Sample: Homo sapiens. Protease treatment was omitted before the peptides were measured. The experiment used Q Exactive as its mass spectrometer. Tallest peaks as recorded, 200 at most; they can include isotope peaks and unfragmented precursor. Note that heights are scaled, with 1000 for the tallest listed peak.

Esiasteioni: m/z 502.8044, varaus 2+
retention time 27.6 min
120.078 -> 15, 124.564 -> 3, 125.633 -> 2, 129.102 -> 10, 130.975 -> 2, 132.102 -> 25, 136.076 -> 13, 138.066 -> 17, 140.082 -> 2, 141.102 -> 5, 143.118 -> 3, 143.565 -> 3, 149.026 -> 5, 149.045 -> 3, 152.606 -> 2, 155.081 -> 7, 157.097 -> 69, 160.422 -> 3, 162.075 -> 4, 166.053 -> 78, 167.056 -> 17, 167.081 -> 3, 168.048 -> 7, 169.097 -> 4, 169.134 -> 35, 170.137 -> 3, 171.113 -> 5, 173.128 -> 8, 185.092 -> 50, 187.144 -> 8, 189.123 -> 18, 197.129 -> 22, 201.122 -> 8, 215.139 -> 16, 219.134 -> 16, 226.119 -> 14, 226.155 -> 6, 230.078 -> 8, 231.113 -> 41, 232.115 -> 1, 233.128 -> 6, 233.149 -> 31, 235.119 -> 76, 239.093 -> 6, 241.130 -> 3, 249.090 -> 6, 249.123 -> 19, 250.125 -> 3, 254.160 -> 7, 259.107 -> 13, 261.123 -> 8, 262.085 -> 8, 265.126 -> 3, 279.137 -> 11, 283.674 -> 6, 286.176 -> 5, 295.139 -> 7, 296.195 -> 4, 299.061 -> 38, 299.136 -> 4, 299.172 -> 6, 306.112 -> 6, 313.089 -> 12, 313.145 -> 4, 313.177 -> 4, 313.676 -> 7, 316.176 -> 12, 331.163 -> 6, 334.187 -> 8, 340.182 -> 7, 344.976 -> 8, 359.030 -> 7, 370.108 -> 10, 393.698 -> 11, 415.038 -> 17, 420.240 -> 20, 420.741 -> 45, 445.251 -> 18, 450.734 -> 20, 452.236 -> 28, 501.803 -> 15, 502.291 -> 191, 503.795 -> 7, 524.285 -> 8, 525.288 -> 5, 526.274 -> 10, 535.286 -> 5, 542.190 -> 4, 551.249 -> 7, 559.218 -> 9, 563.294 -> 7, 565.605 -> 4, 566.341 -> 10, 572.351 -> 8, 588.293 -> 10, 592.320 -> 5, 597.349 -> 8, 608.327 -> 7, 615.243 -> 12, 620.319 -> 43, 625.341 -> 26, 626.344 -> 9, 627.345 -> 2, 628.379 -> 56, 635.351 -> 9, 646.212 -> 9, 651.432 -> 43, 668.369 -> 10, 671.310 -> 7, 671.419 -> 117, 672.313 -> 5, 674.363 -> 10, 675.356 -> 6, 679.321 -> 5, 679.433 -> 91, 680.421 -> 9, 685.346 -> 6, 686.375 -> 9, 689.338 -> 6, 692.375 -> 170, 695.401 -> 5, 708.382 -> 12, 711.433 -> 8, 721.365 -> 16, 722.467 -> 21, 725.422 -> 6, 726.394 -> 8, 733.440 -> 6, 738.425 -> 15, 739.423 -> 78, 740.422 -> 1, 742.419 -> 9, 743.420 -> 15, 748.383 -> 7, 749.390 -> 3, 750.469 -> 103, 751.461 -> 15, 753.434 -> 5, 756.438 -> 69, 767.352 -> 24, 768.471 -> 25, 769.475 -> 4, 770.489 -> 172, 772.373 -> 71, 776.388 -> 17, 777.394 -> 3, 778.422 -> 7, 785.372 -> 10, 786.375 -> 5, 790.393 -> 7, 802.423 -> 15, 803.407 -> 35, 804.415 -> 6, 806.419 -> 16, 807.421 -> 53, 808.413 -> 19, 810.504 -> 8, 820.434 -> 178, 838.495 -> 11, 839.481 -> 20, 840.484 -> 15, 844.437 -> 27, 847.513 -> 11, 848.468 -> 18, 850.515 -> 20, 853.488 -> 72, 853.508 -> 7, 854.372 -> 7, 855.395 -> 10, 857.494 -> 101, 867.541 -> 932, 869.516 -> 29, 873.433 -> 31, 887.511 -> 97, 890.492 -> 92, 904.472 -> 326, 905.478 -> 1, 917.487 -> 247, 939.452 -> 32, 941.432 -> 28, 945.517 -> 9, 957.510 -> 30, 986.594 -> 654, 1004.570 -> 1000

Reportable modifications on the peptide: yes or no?
Modifications to report: none.

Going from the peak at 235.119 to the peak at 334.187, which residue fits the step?
The gap amounts to 99.068; the matching residue is valine (V) at residue mass 99.068.

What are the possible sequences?
HPVVRNLAV
Match confidence: 99%

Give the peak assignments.
171.113,y2-H2O
189.123,y2
235.119,b2
286.176,b5-H2O²⁺
296.195,int PVV
299.172,int NLA
316.176,b3-H2O
334.187,b3
566.341,int PVVRN
572.351,y5
671.419,y6
686.375,b6-NH3
770.489,y7
850.515,y8-NH3
867.541,y8
869.516,b8-H2O
Probable second peptide in the scan: SPQGRVM(+15.99)TI [z=2] - y1 132.102, b2 185.092, y2 233.149, b5 526.274, b6 625.341, y5 635.351, y6 692.375, b7 772.373, y7 820.434, y8 917.487